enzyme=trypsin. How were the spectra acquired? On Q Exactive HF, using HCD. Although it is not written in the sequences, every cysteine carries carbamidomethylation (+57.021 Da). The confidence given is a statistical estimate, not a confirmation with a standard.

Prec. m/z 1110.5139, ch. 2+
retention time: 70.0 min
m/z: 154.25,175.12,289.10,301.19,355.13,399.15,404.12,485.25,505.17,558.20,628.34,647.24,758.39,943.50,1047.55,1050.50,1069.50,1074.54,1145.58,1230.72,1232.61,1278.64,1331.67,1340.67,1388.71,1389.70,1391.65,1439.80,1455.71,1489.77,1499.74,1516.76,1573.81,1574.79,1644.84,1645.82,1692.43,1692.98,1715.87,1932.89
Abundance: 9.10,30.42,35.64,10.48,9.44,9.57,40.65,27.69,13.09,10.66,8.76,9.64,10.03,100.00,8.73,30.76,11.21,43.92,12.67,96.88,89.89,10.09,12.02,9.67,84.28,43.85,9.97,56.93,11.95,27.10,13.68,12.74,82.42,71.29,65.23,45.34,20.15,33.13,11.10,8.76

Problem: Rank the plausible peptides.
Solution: CQDTAAGQGVSAMPTFIFYR, 0.99

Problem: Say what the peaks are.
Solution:
mz,ion
175.12,y1
289.10,b2
404.12,b3
485.25,y3
505.17,b4
558.20,b5-H2O
647.24,b6
943.50,y7
1074.54,y8
1145.58,y9
1232.61,y10
1331.67,y11
1388.71,y12
1499.74,y13-NH3
1516.76,y13
1644.84,y15
1715.87,y16

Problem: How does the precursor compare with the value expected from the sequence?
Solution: Calculated m/z: 1110.5143; error: -0.3 ppm.

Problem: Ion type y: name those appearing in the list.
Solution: y1, y3, y7, y8, y9, y10, y11, y12, y13, y15 and y16.